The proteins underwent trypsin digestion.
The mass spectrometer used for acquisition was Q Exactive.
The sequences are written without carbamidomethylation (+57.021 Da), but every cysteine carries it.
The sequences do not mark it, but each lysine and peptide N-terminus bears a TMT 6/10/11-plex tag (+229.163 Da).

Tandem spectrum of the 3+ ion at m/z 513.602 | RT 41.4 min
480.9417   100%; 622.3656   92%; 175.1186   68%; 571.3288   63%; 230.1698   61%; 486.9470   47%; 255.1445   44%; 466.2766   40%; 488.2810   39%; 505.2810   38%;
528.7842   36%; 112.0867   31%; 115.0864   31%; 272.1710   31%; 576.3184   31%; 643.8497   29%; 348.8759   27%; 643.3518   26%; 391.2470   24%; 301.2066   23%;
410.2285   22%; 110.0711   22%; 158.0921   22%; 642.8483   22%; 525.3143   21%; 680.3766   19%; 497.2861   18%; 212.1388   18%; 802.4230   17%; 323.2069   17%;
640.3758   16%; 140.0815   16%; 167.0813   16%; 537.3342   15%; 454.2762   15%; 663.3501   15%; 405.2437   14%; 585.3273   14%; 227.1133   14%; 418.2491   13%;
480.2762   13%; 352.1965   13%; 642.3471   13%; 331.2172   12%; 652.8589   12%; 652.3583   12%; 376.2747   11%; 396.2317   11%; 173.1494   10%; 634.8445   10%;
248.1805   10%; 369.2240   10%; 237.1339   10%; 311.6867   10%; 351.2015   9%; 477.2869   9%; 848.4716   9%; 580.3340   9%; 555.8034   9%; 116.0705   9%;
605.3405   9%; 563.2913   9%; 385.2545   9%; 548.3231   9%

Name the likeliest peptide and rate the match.
TSSASRPAS(ph)LPR
Assignment confidence: 99%
Alternative assignments: none close

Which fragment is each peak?
175.1186 = y1 | 272.1710 = y2 | 385.2545 = y3 | 331.2172 = b1 | 418.2491 = b2 | 505.2810 = b3 | 576.3184 = b4 | 663.3501 = b5 | 410.2285 = b6²⁺ | 158.0921 = y1-NH3 | 255.1445 = y2-NH3 | 454.2762 = y4-H3PO4 | 525.3143 = y5-H3PO4 | 622.3656 = y6-H3PO4 | 311.6867 = y6-H3PO4²⁺ | 555.8034 = y11-H3PO4²⁺ | 802.4230 = b6-NH3 | 528.7842 = b9-H3PO4²⁺ | 585.3273 = b10-H3PO4²⁺ | 477.2869 = a3 | 548.3231 = a4 | 480.9417 = p-H3PO4³⁺ | 112.0867 = immonium R-NH3 | 230.1698 = cleaved tag

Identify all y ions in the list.
y1, y2 and y3.

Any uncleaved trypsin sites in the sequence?
None present.

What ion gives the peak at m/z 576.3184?
m/z 576.3184 is b4: the first 4 residues (TSSA), charge 1+.

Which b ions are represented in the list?
b1, b2, b3, b4, b5 and b6.